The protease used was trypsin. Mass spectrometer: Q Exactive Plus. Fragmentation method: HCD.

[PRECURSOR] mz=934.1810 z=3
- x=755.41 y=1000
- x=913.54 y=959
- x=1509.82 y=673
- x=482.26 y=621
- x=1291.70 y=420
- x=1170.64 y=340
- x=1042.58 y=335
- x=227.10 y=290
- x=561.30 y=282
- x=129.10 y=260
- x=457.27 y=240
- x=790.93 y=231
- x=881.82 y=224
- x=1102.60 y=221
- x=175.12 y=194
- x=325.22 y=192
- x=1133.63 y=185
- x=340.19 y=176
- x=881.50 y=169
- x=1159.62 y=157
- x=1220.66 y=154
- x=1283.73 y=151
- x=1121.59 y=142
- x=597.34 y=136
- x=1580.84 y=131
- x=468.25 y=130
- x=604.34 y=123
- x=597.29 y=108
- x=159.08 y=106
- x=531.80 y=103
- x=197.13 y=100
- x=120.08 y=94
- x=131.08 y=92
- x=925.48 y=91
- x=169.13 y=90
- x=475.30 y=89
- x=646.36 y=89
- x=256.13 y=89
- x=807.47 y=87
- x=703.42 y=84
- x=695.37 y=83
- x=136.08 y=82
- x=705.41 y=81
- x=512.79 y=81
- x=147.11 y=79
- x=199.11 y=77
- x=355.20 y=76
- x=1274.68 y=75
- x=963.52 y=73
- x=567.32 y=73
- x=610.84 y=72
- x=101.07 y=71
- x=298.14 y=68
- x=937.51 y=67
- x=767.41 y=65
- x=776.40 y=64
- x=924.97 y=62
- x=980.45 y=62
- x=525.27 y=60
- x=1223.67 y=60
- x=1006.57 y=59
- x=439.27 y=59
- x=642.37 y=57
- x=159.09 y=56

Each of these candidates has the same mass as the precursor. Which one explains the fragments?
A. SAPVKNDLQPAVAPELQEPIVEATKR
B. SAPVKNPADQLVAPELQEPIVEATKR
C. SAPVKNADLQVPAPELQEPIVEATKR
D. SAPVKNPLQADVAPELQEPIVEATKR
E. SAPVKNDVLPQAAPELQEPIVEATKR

(D)
Matching b and y ions: 27 for A, 27 for B, 25 for C, 29 for D and 25 for E.

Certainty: 99%
Peak annotations:
Imm-Q	101.07
a2	131.08
b2	159.08
PV-CO internal	169.13
y1	175.12
PV internal	197.13
PE-CO internal	199.11
PE internal	227.10
b3	256.13
APE internal	298.14
PVK internal	325.22
PEL internal	340.19
b4	355.20
PVKN internal	439.27
y8++	457.27
PELQ internal	468.25
y4	475.30
y9-H2O++	512.79
b11++	561.30
b6	597.34
y5	604.34
b12++	610.84
y11++	642.37
b13++	646.36
y6	703.42
y13++	755.41
y14++	790.93
b8	807.47
y8	913.54
y17-NH3++	924.97
y17-NH3++ iso1	925.48
b10	1006.57
y9	1042.58
y20++	1102.60
b11	1121.59
y21++	1159.62
y10	1170.64
b12	1220.66
y22++	1223.67
b13-NH3	1274.68
y11	1283.73
b13	1291.70
y13	1509.82
y14	1580.84